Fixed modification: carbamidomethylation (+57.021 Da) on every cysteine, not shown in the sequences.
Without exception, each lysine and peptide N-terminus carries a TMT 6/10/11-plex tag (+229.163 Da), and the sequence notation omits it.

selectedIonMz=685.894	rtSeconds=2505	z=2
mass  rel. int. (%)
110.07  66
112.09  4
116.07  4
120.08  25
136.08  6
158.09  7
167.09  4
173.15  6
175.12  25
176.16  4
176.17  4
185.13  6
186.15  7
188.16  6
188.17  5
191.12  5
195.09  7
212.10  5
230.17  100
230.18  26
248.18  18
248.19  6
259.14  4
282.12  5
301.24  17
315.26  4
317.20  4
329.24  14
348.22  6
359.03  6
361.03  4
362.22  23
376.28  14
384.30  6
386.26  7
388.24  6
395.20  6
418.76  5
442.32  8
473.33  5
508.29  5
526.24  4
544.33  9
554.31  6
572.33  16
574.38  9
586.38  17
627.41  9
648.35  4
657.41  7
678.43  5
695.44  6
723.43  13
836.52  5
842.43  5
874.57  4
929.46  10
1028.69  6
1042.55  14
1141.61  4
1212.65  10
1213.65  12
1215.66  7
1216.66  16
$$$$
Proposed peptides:
1. VLSGHLMQTR (99%)
Modifications: only the fixed ones
Theoretical neutral mass: 1369.7703 Da
Share of listed intensity explained: 52%
Bond coverage: 7 of 9
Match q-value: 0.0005
From protein: Zinc finger CCCH domain-containing protein 14 (ZC3H14, Q6PJT7)
Measured neutral mass: 1369.773 Da
Order not fixed by the main ion series: M7-T9
Annotated peaks:
110.07,immonium H
112.09,immonium R-NH3
158.09,y1-NH3
175.12,y1
230.17,cleaved tag
259.14,y2-NH3
282.12,SGH internal
301.24,a1
329.24,b1
362.22,b5++
395.20,LSGH internal
418.76,b6++
442.32,b2
586.38,b4
648.35,y5
695.44,a5
723.43,b5
836.52,b6
842.43,y7
929.46,y8
1042.55,y9

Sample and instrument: The specimen is from Homo sapiens. Experimental condition: run type: fraction series; material: cells; fraction: 8. Digestion was done with trypsin. Fragment spectra were generated by HCD and measured on Q Exactive HF.